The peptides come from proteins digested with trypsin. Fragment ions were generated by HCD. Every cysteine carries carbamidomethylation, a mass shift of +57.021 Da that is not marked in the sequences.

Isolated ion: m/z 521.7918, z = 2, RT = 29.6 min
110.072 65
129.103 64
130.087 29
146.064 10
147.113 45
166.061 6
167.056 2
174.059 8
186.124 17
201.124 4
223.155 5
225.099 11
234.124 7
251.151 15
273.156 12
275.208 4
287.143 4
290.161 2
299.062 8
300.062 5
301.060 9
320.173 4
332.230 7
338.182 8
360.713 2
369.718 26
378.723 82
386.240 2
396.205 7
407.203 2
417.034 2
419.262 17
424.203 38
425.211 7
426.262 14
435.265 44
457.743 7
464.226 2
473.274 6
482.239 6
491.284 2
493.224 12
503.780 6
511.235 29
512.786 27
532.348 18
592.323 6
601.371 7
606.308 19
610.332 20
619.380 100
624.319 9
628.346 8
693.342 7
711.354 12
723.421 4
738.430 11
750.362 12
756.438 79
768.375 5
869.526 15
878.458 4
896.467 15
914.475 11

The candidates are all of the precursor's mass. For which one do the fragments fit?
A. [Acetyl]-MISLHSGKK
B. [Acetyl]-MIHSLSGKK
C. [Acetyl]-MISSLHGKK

(B)
For the b and y ions, the match counts are 14 for A, 18 for B and 12 for C.

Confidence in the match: high
Fragment assignments:
imm H	110.072
y1-H2O	129.103
y1-NH3	130.087
a1	146.064
y1	147.113
b1	174.059
GK internal	186.124
SL internal	201.124
IH-CO internal	223.155
HS internal	225.099
IH internal	251.151
SGK internal	273.156
y2	275.208
b2	287.143
IHS-H2O internal	320.173
y3	332.230
IHS internal	338.182
y7-H2O²⁺	369.718
y7²⁺	378.723
LSGK internal	386.240
a3	396.205
y4	419.262
b3	424.203
y8-H2O²⁺	426.262
y8²⁺	435.265
b4-H2O	493.224
b4	511.235
parent-H2O²⁺	512.786
y5	532.348
y6-H2O	601.371
b5-H2O	606.308
y6	619.380
b5	624.319
b6-H2O	693.342
b6	711.354
y7-H2O	738.430
b7-H2O	750.362
y7	756.438
b7	768.375
y8	869.526
b8-H2O	878.458
b8	896.467